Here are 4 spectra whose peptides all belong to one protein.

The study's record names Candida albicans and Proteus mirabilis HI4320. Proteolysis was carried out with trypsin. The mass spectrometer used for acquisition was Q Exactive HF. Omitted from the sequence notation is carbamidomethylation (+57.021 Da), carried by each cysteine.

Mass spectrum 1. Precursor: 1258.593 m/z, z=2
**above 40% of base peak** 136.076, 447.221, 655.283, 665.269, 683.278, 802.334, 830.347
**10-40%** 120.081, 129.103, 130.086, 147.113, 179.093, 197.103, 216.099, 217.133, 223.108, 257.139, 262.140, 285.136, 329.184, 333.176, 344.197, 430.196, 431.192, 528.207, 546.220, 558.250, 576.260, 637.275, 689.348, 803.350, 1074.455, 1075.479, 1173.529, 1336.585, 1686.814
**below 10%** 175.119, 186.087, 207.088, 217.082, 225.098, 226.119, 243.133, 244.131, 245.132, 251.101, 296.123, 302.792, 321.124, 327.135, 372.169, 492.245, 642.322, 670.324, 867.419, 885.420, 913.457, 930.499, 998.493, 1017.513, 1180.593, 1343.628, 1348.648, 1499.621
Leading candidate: [-17.0265]-QPSYSHFPFVYYSQILENADK
Match probability: 99%
Other contenders: none close
Explained peaks: 120.081 -> imm. F | 129.103 -> y1-18 | 130.086 -> y1-17 | 136.076 -> imm. Y | 147.113 -> y1 | 186.087 -> internal-NA | 197.103 -> internal-SH-28 | 207.088 -> internal-SH-18 | 216.099 -> internal-SQ | 223.108 -> internal-SY-28 | 225.098 -> internal-SH | 243.133 -> internal-LE | 244.131 -> y2-18 | 251.101 -> internal-SY | 257.139 -> internal-HF-28 | 262.140 -> y2 | 285.136 -> internal-HF | 296.123 -> b3 | 327.135 -> internal-YY | 329.184 -> internal-SQI | 333.176 -> y3 | 344.197 -> internal-PFV | 372.169 -> internal-SHF | 430.196 -> y4-17 | 447.221 -> y4 | 492.245 -> internal-YSQI | 528.207 -> b5-18 | 546.220 -> b5 | 558.250 -> y5-18 | 576.260 -> y5 | 655.283 -> a6 | 665.269 -> b6-18 | 670.324 -> internal-PFVYY | 683.278 -> b6 | 689.348 -> y6 | 830.347 -> b7 | 913.457 -> y8-17 | 930.499 -> y8 | 1017.513 -> y9 | 1074.455 -> b9 | 1173.529 -> b10 | 1180.593 -> y10 | 1336.585 -> b11 | 1343.628 -> y11 | 1686.814 -> y14

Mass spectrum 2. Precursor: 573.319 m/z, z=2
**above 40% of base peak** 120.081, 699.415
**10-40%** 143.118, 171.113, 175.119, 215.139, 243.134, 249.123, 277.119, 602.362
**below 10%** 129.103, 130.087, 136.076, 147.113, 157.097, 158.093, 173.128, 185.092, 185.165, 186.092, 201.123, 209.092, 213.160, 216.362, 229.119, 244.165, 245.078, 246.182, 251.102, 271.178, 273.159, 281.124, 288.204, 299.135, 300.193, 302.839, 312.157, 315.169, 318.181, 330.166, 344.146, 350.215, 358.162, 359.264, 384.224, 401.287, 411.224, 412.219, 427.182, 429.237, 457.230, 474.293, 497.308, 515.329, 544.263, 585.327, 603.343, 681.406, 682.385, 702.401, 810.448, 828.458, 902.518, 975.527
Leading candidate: GIFEPSNLLR
Match probability: 99%
Other contenders: none close
Explained peaks: 120.081 -> imm. F | 143.118 -> a2 | 157.097 -> internal-PS-28 | 158.093 -> y1-17 | 171.113 -> b2 | 175.119 -> y1 | 185.092 -> internal-PS | 249.123 -> internal-FE-28 | 271.178 -> y2-17 | 277.119 -> internal-FE | 281.124 -> internal-PSN-18 | 288.204 -> y2 | 299.135 -> internal-PSN | 315.169 -> internal-SNL | 318.181 -> b3 | 350.215 -> y6^2+ | 401.287 -> y3 | 412.219 -> internal-PSNL | 515.329 -> y4 | 602.362 -> y5 | 681.406 -> y6-18 | 682.385 -> y6-17 | 699.415 -> y6 | 810.448 -> y7-18 | 828.458 -> y7 | 975.527 -> y8
Further peaks fit a co-eluting peptide: LESLVEDLVK/2 at m/z 572.83, with 147.113 -> y1 | 243.134 -> b2 | 246.182 -> y2 | 330.166 -> b3 | 359.264 -> y3 | 474.293 -> y4 | 702.401 -> y6 | 902.518 -> y8

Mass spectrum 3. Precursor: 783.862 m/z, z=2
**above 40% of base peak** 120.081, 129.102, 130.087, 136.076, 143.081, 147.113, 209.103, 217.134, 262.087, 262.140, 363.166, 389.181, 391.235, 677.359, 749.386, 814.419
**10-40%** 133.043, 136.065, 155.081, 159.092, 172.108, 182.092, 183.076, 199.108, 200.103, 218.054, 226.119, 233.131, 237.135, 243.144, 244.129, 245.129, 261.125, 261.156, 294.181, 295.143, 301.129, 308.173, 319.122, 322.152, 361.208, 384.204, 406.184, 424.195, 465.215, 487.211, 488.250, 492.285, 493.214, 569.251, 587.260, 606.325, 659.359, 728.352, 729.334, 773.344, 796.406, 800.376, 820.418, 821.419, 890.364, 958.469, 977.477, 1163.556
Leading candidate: AATCWYHANTPFK
Match probability: 99%
Other contenders: none close
Explained peaks: 120.081 -> imm. F | 129.102 -> y1-18 | 130.087 -> y1-17 | 133.043 -> imm. C(cam) | 136.076 -> imm. Y | 143.081 -> b2 | 147.113 -> y1 | 159.092 -> imm. W | 199.108 -> internal-TP | 209.103 -> internal-HA | 217.134 -> internal-PF-28 | 226.119 -> b3-18 | 244.129 -> b3 | 245.129 -> internal-PF | 262.087 -> internal-TC | 294.181 -> y2 | 301.129 -> internal-YH | 391.235 -> y3 | 424.195 -> internal-HANT | 487.211 -> internal-WYH | 492.285 -> y4 | 606.325 -> y5 | 659.359 -> y6-18 | 677.359 -> y6 | 796.406 -> y7-18 | 814.419 -> y7 | 890.364 -> b7 | 977.477 -> y8 | 1163.556 -> y9
Further peaks fit a co-eluting peptide: QAYFVHAPYQVDK/2 at m/z 783.39, with 200.103 -> b2 | 262.140 -> y2 | 361.208 -> y3 | 363.166 -> b3 | 749.386 -> y6 | 820.418 -> y7

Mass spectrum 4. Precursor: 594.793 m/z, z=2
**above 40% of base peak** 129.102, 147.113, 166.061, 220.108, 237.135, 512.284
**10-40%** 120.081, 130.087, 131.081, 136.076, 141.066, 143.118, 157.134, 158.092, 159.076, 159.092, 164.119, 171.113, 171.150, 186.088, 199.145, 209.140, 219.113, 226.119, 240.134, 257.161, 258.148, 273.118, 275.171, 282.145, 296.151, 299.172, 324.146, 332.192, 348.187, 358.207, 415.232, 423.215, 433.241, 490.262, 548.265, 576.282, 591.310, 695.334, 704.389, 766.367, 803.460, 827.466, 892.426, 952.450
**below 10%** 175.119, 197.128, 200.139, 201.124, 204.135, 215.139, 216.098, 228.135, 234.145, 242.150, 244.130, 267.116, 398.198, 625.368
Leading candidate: VHWAFDGTQK
Match probability: 99%
Other contenders: none close
Explained peaks: 120.081 -> imm. F | 129.102 -> y1-18 | 130.087 -> y1-17 | 147.113 -> y1 | 159.092 -> imm. W | 209.140 -> a2 | 237.135 -> b2 | 257.161 -> y2-18 | 258.148 -> y2-17 | 275.171 -> y2 | 358.207 -> y3-18 | 415.232 -> y4-18 | 423.215 -> b3 | 433.241 -> y4 | 548.265 -> y5 | 695.334 -> y6 | 766.367 -> y7 | 952.450 -> y8
Further peaks fit a co-eluting peptide: SAGGIVLTGSAAGK/2 at m/z 594.83, with 159.076 -> b2 | 204.135 -> y2 | 216.098 -> b3 | 273.118 -> b4 | 490.262 -> y6 | 591.310 -> y7 | 704.389 -> y8 | 803.460 -> y9

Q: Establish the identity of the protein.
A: Cell division protein FtsP (ftsP, B4F2J0, Proteus mirabilis).

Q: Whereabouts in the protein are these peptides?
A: VHWAFDGTQK (56-65), AATCWYHANTPFK (137-149), GIFEPSNLLR (309-318), QPSYSHFPFVYYSQILENADK (441-461).

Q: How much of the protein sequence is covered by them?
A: Sequence coverage: 54/473 residues, 11%.